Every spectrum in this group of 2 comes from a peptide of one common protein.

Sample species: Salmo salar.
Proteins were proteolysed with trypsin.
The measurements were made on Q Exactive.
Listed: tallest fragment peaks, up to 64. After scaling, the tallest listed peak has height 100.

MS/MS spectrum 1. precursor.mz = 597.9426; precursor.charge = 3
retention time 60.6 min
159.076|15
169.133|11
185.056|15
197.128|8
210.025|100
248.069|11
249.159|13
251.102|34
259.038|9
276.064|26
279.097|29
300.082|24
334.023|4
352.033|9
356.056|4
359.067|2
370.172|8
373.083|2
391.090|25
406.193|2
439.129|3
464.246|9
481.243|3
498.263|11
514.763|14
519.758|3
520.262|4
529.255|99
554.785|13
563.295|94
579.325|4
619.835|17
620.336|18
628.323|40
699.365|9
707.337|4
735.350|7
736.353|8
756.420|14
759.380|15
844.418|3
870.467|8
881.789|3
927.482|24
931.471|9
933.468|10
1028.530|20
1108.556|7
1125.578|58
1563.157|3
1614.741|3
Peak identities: 529.255 -> y4, 563.295 -> y10 2+, 1125.578 -> y10, 628.323 -> y5, 251.102 -> internal-DY-CO, 279.097 -> internal-DY, 276.064 -> b2, 391.090 -> b3, 927.482 -> y8, 1028.530 -> y9, 620.336 -> y11 2+ M+1, 619.835 -> y11 2+, 159.076 -> internal-TG, 756.420 -> y6, 514.763 -> y9 2+, 554.785 -> y10-NH3 2+, 248.069 -> a2, 169.133 -> internal-VP-CO, 498.263 -> internal-PTGNK, 464.246 -> y8 2+, 870.467 -> y7, 197.128 -> internal-VP, 370.172 -> internal-PTGN, 1108.556 -> y10-NH3, 439.129 -> internal-C(cam)DY, 373.083 -> b3-H2O
Sequence: DC(cam)DYLPTGNKVPRPC(cam) (prob. 99%)

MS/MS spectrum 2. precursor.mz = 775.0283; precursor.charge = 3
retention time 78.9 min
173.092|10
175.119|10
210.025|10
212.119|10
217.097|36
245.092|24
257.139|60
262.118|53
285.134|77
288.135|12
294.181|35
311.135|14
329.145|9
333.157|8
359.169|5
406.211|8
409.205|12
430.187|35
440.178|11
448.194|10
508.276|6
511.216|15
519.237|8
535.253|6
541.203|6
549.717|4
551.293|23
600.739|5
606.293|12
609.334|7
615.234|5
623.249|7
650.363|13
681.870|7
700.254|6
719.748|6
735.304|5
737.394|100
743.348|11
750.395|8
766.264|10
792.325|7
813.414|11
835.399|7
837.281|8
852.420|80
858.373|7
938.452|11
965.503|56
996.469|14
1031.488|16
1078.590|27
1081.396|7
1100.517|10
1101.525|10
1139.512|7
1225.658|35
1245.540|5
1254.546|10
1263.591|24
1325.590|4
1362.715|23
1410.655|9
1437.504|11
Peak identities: 737.394 -> y7, 852.420 -> y8, 285.134 -> internal-HF, 257.139 -> internal-HF-CO, 965.503 -> y9, 262.118 -> b2, 1225.658 -> y11, 1078.590 -> y10, 245.092 -> b2-NH3, 551.293 -> y5, 1362.715 -> y12, 1031.488 -> y19 2+, 650.363 -> y6, 938.452 -> y17 2+, 175.119 -> y1, 173.092 -> internal-AT, 750.395 -> y13 2+, 333.157 -> b3, 623.249 -> b11 2+, 835.399 -> y8-NH3, 1081.396 -> b10-NH3, 541.203 -> b10-NH3 2+, 549.717 -> b10 2+
Sequence: FNADSDSSHHFILN(deam)SVGFATR (prob. 99%)

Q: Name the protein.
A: Kininogen (LOC106584303, A0A1S3PBB7).

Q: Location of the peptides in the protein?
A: DCDYLPTGNKVPRPC (101-115), FNADSDSSHHFILNSVGFATR (172-192).

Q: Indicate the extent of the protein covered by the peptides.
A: 36 of 375 amino acid residues (10%).